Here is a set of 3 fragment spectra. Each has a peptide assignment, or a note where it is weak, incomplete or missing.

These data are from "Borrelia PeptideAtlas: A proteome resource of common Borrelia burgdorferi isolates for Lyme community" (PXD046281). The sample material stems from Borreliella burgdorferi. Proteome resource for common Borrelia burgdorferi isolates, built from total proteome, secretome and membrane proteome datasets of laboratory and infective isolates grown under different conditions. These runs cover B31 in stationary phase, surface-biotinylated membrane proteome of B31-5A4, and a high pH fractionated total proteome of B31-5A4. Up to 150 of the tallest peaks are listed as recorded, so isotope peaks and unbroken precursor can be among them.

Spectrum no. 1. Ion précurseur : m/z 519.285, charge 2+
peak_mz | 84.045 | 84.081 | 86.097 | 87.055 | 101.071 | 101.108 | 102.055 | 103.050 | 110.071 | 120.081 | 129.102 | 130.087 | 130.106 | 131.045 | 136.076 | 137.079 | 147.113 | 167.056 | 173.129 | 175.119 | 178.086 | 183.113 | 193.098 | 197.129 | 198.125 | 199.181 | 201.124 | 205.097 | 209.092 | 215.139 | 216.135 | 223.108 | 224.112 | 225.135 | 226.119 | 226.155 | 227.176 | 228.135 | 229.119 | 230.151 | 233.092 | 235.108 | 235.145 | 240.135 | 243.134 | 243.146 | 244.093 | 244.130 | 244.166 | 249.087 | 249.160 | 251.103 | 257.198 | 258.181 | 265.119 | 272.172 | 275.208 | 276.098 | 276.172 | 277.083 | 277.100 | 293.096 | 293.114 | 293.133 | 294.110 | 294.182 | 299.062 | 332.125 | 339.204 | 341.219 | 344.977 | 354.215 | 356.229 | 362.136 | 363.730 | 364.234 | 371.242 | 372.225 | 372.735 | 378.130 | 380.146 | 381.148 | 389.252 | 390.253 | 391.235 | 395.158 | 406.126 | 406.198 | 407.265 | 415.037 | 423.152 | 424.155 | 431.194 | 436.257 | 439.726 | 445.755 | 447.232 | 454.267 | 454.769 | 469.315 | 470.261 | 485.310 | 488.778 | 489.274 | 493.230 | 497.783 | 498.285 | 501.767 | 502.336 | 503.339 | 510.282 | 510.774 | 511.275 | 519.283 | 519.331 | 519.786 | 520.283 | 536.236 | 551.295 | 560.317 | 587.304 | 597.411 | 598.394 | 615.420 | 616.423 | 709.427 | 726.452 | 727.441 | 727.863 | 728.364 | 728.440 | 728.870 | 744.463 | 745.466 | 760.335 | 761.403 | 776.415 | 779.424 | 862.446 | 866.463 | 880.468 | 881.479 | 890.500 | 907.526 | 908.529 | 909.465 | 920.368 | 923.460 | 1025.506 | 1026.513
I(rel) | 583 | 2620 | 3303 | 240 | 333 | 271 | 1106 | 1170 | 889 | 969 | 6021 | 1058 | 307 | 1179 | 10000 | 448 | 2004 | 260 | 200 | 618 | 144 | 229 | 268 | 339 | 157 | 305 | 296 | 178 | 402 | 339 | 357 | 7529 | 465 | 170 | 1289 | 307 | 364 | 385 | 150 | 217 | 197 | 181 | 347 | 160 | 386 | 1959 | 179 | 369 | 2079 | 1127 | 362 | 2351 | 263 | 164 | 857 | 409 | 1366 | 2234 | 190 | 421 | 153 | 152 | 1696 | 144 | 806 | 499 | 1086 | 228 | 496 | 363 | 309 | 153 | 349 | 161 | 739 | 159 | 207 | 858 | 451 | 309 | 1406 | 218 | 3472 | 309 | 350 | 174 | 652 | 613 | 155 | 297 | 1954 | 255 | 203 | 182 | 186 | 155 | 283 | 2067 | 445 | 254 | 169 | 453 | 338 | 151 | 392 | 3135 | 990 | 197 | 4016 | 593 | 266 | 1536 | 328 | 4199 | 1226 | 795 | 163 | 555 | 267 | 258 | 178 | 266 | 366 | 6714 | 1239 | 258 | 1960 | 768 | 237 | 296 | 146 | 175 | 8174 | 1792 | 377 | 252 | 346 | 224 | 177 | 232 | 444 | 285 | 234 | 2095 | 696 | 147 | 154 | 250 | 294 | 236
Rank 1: [+42.0106]-SYELINKK selected as M+1 (confidence 90%)
Chemical formula: C47H77N11O15
Peak identities: 84.045 is imm. E-H2O, 84.081 is imm. K-NH3, 86.097 is imm. L/I, 87.055 is imm. N, 101.108 is imm. K, 102.055 is a1, 129.102 is y1-H2O, 130.087 is y1-NH3, 130.106 is y1-H2O 13C, 136.076 is imm. Y, 137.079 is imm. Y 13C, 147.113 is y1, 199.181 is LI-CO internal, 215.139 is EL-CO internal, 227.176 is LI internal, 228.135 is IN internal, 243.134 is EL internal, 243.146 is NK internal, 257.198 is y2-H2O, 258.181 is y2-NH3, 265.119 is a2, 275.208 is y2, 293.114 is b2, 341.219 is LIN internal, 356.229 is INK internal, 363.730 is y6-H2O 2+, 364.234 is y6-H2O 2+ 13C, 371.242 is y3-H2O, 372.225 is y3-NH3, 372.735 is y6 2+, 389.252 is y3, 390.253 is y3 13C, 406.198 is YEL internal, 445.755 is y7-NH3 2+, 454.267 is y7 2+, 454.769 is y7 2+ 13C, 469.315 is LINK internal, 470.261 is ELIN internal, 485.310 is y4-NH3, 502.336 is y4, 503.339 is y4 13C, 519.283 is YELI internal, 520.283 is YELI internal 13C, 598.394 is y5-NH3, 615.420 is y5, 616.423 is y5 13C, 726.452 is y6-H2O, 727.441 is y6-NH3, 728.440 is y6-NH3 13C, 744.463 is y6, 745.466 is y6 13C, 890.500 is y7-NH3, 907.526 is y7, 908.529 is y7 13C

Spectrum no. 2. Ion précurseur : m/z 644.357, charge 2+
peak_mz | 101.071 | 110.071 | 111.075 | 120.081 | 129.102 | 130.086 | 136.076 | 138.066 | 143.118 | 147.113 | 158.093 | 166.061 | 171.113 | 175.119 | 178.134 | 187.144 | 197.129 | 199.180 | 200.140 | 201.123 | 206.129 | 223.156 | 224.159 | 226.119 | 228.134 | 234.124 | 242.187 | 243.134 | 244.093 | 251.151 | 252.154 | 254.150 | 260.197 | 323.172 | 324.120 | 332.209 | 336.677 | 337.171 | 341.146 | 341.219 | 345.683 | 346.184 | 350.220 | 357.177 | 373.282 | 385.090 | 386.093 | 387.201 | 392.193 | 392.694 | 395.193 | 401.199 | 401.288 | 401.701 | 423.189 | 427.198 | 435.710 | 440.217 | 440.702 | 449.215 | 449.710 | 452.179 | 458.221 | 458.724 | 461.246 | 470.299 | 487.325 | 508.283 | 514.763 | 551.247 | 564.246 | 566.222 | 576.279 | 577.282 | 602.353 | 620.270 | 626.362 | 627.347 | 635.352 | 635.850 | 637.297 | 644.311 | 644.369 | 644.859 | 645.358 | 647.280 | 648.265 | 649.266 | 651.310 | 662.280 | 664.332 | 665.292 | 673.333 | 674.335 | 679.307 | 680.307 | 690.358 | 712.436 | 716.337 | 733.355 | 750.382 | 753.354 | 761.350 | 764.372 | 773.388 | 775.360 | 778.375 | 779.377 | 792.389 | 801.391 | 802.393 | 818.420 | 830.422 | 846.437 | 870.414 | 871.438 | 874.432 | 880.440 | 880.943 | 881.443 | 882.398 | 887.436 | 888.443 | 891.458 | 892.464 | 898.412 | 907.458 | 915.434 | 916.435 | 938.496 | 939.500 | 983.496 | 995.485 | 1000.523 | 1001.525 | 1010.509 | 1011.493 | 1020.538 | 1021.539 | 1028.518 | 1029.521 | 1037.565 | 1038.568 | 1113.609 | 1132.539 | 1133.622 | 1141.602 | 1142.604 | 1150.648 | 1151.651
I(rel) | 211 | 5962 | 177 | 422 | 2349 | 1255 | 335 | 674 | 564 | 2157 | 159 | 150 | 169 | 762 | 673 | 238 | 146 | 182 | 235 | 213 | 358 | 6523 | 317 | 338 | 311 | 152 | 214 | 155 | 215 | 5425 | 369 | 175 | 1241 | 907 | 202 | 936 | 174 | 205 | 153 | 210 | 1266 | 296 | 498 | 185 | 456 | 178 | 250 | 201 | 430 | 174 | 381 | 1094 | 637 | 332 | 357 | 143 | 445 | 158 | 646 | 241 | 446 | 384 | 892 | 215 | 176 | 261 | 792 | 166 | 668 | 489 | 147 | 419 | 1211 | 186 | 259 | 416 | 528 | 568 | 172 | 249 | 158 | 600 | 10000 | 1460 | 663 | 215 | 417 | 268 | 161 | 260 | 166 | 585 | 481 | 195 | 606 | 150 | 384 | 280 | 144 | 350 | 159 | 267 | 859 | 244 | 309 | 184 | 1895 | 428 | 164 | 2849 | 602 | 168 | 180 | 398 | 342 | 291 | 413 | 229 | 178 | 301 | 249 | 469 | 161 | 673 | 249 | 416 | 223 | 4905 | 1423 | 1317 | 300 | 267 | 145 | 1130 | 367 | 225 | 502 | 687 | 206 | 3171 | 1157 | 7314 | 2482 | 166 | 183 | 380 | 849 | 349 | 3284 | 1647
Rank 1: [+42.0106]-PEKQEFNIIK (confidence 90%)
Chemical formula: C59H94N14O18
Peak identities: 101.071 is imm. Q, 120.081 is imm. F, 129.102 is y1-H2O, 130.086 is y1-NH3, 147.113 is y1, 242.187 is y2-H2O, 260.197 is y2, 341.219 is NII internal, 373.282 is y3, 392.193 is b6-H2O 2+, 392.694 is b6-H2O 2+ 13C, 401.199 is b6 2+, 401.701 is b6 2+ 13C, 449.215 is b7-H2O 2+, 449.710 is b7-NH3 2+, 458.221 is b7 2+, 458.724 is b7 2+ 13C, 470.299 is y4-NH3, 487.325 is y4, 514.763 is b8 2+, 635.352 is prec-H2O 2+, 635.850 is prec-NH3 2+, 637.297 is b5-NH3, 773.388 is a6, 801.391 is b6, 802.393 is b6 13C, 887.436 is a7, 888.443 is a7 13C, 898.412 is b7-NH3, 915.434 is b7, 916.435 is b7 13C, 1000.523 is a8, 1001.525 is a8 13C, 1010.509 is b8-H2O, 1011.493 is b8-NH3, 1028.518 is b8, 1029.521 is b8 13C, 1113.609 is a9, 1141.602 is b9, 1142.604 is b9 13C

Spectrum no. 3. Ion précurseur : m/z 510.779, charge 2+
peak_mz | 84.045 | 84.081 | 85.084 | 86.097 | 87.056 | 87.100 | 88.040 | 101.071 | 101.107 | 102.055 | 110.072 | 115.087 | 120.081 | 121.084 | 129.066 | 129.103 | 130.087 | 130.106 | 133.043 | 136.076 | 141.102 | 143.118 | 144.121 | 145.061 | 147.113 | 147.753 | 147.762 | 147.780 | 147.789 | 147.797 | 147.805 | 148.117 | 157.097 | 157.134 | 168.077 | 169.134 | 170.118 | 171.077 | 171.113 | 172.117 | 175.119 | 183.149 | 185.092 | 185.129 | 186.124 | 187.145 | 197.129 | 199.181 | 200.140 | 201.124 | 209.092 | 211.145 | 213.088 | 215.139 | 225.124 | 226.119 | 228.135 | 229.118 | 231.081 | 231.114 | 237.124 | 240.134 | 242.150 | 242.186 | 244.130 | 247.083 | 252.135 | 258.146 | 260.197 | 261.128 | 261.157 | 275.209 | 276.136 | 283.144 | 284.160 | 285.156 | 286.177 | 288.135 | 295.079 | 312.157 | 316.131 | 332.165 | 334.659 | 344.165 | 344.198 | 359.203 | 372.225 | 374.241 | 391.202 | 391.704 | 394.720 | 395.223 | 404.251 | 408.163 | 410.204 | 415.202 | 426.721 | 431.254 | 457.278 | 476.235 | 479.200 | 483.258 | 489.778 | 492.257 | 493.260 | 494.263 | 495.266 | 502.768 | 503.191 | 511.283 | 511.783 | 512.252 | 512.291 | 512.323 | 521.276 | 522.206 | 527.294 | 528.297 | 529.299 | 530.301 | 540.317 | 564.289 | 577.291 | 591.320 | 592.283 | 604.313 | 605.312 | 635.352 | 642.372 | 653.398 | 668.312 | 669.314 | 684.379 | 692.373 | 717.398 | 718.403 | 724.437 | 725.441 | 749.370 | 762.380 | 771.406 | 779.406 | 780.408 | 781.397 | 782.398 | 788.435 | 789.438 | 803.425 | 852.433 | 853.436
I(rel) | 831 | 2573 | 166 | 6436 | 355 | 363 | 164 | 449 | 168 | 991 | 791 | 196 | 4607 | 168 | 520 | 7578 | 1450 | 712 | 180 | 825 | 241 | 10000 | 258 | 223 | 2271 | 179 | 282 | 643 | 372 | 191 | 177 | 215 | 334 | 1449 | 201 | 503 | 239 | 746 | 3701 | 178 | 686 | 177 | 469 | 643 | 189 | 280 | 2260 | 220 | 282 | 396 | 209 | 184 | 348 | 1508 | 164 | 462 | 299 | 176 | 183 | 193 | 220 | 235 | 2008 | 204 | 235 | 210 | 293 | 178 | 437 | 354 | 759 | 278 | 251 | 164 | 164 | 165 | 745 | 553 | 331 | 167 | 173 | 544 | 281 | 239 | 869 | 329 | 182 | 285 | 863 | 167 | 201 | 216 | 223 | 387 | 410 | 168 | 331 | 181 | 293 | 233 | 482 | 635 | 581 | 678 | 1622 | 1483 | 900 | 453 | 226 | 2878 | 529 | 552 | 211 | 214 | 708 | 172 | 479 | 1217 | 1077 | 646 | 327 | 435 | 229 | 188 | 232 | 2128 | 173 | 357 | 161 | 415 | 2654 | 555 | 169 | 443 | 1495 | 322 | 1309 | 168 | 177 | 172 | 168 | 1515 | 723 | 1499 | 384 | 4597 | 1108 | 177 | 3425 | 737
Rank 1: none found